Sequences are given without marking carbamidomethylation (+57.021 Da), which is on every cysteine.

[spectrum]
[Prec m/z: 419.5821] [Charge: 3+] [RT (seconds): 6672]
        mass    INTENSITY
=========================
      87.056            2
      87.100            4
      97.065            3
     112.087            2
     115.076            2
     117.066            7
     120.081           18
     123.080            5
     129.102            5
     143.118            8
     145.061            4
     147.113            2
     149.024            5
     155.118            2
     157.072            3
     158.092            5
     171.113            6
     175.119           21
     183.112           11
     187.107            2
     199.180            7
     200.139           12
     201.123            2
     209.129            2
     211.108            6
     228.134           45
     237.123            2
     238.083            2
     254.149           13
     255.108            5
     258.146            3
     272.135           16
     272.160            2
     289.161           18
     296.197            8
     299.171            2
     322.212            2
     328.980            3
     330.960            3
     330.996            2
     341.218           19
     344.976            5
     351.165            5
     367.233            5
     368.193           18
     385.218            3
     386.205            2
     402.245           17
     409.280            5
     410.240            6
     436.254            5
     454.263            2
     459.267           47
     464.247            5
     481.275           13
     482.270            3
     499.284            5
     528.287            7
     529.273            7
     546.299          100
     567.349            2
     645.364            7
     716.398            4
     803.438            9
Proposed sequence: LNLLSAVSGLNR
Posterior probability: 0.99
Modifications: none
Molecular formula: C54H97N17O17
Error: -0.3 ppm
Intensity explained: 71%
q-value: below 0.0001
Stretches of unproven order: L1-N2
Ions assigned: {"87.056": "imm. N", "112.087": "imm. R-NH3", "117.066": "int SG-CO", "143.118": "int AV-CO", "145.061": "int SG", "158.092": "y1-NH3", "171.113": "int AV", "175.119": "y1", "183.112": "int LS-H2O", "187.107": "int VS", "200.139": "a2", "201.123": "int LS", "211.108": "b2-NH3", "228.134": "b2", "254.149": "int LSA-H2O", "258.146": "int SAV", "272.135": "y2-NH3", "272.160": "int LSA", "289.161": "y2", "341.218": "b3", "385.218": "y3-NH3", "402.245": "y3", "459.267": "y4", "528.287": "y5-H2O", "529.273": "y5-NH3", "546.299": "y5", "645.364": "y6", "716.398": "y7", "803.438": "y8"}

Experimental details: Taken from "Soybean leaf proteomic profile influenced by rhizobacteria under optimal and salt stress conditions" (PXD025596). The sample is from Glycine max. Recorded for this sample: material: leaf; setting: growth chamber, vermiculite; time: 28 days after planting. The enzyme used for digestion was trypsin. Acquisition was done on Q Exactive HF.